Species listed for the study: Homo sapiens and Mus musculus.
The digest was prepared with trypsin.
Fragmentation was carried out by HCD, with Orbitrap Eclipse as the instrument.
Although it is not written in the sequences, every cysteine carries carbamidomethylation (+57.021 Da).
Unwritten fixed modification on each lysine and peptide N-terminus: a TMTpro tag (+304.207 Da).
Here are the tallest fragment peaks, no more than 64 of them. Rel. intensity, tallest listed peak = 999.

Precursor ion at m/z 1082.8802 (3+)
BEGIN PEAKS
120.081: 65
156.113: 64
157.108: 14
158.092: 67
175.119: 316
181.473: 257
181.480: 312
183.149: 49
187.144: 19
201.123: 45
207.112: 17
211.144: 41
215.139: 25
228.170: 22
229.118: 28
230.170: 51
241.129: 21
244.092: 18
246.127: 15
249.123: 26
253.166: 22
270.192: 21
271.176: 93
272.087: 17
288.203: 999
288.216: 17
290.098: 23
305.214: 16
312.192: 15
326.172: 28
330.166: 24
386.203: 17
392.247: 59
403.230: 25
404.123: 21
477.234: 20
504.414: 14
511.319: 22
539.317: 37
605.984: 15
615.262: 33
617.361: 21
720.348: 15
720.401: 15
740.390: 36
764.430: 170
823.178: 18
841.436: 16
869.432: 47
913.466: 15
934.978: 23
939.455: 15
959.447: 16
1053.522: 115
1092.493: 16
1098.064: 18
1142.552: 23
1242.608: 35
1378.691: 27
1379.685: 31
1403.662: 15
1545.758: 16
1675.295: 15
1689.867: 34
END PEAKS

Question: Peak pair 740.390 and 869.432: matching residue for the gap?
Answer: They sit 129.042 apart, and that matches glutamate (E) (residue mass 129.043).

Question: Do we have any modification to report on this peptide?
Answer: No modifications to list.

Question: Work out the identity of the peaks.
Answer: 175.119 -> y1 | 288.203 -> y2 | 403.230 -> y3 | 617.361 -> y5 | 764.430 -> y6 | 1053.522 -> y9 | 1378.691 -> y12 | 1689.867 -> y15 | 392.247 -> b1 | 539.317 -> b2 | 740.390 -> b4 | 869.432 -> b5 | 1142.552 -> b7 | 934.978 -> b14^2 | 157.108 -> y1-H2O | 158.092 -> y1-NH3 | 270.192 -> y2-H2O | 271.176 -> y2-NH3 | 386.203 -> y3-NH3 | 511.319 -> a2 | 841.436 -> a5 | 183.149 -> int. PI-CO | 187.144 -> int. IT-CO | 201.123 -> int. ID-CO | 211.144 -> int. PI | 215.139 -> int. IT | 229.118 -> int. ID | 244.092 -> int. NE | 249.123 -> int. FT | 272.087 -> int. DSS-H2O | 290.098 -> int. DSS | 312.192 -> int. PIT | 326.172 -> int. PID | 330.166 -> int. TLD | 404.123 -> int. NEC | 477.234 -> int. DFTL | 615.262 -> int. PIDSSD | 120.081 -> imm(F) | 305.214 -> intact tag | 1379.685 -> y12 isotope

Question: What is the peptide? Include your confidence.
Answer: SFSNECLGTTRPITPIDSSDFTLDIR (very strong, 99%)

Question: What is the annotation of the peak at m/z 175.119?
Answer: The peak at m/z 175.119 is y1: the last residue (R), charge 1+.